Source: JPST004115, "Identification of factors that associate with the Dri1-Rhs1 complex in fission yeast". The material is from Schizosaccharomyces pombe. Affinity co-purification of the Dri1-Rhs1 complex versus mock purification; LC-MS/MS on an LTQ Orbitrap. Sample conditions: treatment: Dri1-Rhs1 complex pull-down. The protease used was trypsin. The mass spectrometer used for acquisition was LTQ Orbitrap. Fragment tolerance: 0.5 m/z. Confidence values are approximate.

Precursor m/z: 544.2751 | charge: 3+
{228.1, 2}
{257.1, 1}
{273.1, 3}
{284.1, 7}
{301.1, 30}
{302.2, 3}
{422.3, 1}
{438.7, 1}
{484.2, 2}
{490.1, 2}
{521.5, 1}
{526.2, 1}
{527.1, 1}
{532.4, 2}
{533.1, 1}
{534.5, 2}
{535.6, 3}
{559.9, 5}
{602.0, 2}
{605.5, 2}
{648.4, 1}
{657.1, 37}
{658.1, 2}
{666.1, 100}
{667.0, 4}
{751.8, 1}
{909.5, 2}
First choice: YHPDKNPNAGDKFK (strong, 90%)
Mass error: +8.3 ppm | Intensity explained: 80% | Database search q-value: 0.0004 | Protein: Mitochondrial protein import protein mas5 (mas5, O74752) | Location: 33-46 | Observed mass: 1629.803 Da | Residues whose order the peaks leave open: Y1-H2, P3-D4, K5-K14
Fragment matches:
a2: 273.1
b2: 301.1
y10^2: 559.9
y12-H2O^2: 657.1
y12^2: 666.1